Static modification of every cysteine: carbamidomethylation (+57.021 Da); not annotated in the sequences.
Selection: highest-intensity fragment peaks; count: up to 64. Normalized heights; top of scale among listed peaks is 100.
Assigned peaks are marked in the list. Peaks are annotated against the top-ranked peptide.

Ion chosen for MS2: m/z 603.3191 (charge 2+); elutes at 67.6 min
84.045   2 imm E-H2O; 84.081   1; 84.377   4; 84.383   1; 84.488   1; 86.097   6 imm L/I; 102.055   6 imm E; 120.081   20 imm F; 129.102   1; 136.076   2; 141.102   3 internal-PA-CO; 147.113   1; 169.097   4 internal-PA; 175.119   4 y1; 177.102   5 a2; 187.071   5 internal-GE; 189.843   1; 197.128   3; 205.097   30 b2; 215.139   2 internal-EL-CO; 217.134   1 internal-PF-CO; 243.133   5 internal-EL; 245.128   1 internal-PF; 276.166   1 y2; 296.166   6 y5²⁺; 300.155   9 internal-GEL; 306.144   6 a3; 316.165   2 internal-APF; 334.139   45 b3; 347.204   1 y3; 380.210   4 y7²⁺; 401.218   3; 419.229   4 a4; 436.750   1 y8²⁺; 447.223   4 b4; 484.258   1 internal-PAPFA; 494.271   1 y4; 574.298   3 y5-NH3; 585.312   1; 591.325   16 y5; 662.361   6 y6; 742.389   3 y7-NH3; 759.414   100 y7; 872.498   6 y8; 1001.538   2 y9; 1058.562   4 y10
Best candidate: FGELPAPFATR - 99%
Modified residues: none; Chemical formula: C57H84N14O15; Theoretical neutral mass: 1204.6241 Da; Cleavages seen: 10 of 10; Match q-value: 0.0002; From protein: O-acetylhomoserine (Thiol)-lyase (PBR_1301, D8DV71); Organism: Segatella baroniae; Observed mass: 1204.624 Da; Residues the ladder does not order: none

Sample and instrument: Taxon: Segatella baroniae B14. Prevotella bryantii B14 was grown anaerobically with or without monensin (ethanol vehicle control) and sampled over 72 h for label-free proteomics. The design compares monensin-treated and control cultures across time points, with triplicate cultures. Recorded for this sample: strain: B14; material: cells; medium: M2-B. Digestion protease: trypsin. Fragmentation: HCD; instrument: Q Exactive HF.